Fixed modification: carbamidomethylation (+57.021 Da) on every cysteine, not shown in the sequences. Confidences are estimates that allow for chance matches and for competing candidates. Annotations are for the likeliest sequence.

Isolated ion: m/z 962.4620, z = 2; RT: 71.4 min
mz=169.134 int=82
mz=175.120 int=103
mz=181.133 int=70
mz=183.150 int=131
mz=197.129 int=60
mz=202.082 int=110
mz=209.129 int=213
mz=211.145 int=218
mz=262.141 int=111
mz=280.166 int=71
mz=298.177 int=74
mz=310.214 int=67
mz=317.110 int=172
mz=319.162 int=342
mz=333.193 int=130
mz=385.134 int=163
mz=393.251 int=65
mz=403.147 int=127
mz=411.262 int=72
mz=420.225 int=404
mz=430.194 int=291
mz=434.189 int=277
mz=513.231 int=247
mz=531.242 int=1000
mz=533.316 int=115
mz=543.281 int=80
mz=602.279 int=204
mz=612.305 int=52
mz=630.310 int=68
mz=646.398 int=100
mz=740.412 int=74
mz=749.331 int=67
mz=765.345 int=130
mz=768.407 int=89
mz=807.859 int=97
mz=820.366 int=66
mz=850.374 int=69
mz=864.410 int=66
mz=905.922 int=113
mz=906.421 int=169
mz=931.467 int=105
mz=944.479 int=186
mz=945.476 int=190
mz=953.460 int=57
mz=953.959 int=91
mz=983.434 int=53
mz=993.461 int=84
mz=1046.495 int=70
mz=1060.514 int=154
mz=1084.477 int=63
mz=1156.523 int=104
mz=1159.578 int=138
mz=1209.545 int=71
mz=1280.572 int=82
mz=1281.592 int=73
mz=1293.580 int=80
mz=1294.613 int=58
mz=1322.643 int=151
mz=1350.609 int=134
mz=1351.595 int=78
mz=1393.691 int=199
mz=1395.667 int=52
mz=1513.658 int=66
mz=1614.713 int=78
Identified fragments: 262.141 y2+ +DK, 319.162 y3+ +G, 434.189 y4+ +N[+0.9840], 531.242 y5+ +P, 602.279 y6+ +A, 765.345 y7+ +Y, 864.410 y8+ +V, 993.461 y9+ +E, 1156.523 y10+ +Y, 1293.580 y11+ +H, 1350.609 y12+ +G, 1513.658 y13+ +Y, 1614.713 y14+ +T, 807.859 y14++, 905.922 y16++ +PV, 211.145 b2+ +LP, 310.214 b3+ +V, 411.262 b4+ +T, 768.407 b7+ +YGH, 931.467 b8+ +Y, 1060.514 b9+ +E, 1159.578 b10+ +V, 1322.643 b11+ +Y, 1393.691 b12+ +A, 513.231 y5-H2O+, 393.251 b4-H2O+, 183.150 a2+, 740.412 a7+, 953.460 p-H2O++, 953.959 p-NH3++, 169.134 PV-CO internal, 197.129 PV internal, 280.166 PVT-H2O internal, 298.177 PVT internal, 385.134 PN[+0.9840]GD internal, 906.421 y16++ isotope
Suggested sequence: LPVTYGHYEVYAPN[+0.9840]GDK
How sure: firm, 99%
Modifications: deamidation on N14
Calculated mass: 1922.9050 Da
Mass error: +2.3 ppm
Share of listed intensity explained: 63%
Bonds covered: 15 of 16
Order not fixed by the main ion series: D16-K17

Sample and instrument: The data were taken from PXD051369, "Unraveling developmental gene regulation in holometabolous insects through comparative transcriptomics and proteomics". In terms of species, the sample is from Bombyx mori. Enzyme used for proteolysis: trypsin. Instrument used: Orbitrap Exploris 480. Fragmentation used: HCD.